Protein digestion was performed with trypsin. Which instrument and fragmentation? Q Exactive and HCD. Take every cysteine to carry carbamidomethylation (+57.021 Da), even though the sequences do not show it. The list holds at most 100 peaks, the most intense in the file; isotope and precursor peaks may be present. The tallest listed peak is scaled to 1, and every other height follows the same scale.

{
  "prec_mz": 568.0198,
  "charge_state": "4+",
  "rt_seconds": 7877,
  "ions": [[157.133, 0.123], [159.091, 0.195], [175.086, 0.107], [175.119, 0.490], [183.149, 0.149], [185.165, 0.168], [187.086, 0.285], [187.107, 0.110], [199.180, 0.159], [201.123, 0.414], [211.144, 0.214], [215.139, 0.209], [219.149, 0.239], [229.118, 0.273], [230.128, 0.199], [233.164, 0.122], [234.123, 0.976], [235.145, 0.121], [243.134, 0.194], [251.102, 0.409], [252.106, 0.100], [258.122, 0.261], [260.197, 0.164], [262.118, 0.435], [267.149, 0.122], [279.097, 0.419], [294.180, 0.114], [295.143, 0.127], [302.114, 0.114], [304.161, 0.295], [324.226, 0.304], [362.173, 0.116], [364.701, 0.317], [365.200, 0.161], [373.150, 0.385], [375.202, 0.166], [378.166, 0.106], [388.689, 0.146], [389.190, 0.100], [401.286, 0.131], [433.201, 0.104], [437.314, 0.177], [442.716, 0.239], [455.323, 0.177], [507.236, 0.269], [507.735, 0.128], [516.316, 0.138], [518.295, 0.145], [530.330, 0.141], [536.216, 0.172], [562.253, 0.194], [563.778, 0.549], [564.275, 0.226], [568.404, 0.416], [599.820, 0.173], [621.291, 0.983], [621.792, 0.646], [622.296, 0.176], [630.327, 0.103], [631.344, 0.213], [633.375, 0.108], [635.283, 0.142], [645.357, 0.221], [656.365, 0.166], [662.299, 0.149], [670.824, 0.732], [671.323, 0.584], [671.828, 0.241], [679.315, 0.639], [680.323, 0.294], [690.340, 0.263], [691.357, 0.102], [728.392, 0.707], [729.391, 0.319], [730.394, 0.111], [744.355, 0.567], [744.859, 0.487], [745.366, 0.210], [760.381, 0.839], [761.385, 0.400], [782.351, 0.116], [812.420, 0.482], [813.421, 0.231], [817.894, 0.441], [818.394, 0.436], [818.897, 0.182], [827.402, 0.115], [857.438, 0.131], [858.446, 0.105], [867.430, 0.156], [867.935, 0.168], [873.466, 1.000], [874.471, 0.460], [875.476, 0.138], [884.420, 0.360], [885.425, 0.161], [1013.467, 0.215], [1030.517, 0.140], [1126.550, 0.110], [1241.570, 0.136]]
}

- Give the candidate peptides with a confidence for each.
  #1 AWDYVFFVDLEGHKEEER, probability 0.99

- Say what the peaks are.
  - 175.119: y1+
- 304.161: y2+
- 433.201: y3+
- 562.253: y4+
- 690.340: y5+
- 827.402: y6+
- 884.420: y7+
- 442.716: y7++
- 1013.467: y8+
- 507.236: y8++
- 1126.550: y9+
- 563.778: y9++
- 1241.570: y10+
- 621.291: y10++
- 670.824: y11++
- 744.355: y12++
- 817.894: y13++
- 867.430: y14++
- 258.122: b2+
- 373.150: b3+
- 536.216: b4+
- 635.283: b5+
- 782.351: b6+
- 230.128: a2+
- 362.173: int(FVD)
- 378.166: int(DYV)
- 159.091: Imm-W
- 507.735: y8++ M+1
- 564.275: y9++ M+1
- 621.792: y10++ M+1
- 622.296: y10++ M+2
- 671.323: y11++ M+1
- 671.828: y11++ M+2
- 744.859: y12++ M+1
- 745.366: y12++ M+2
- 818.394: y13++ M+1
- 818.897: y13++ M+2
- 867.935: y14++ M+1
- 885.425: y7+ M+1

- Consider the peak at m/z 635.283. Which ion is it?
  Identity of m/z 635.283: b5+ - the first 5 residues (AWDYV), charge 1+.

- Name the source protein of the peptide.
  Bifunctional chorismate mutase/prephenate dehydratase (pheA, O67085), residues 317 to 334.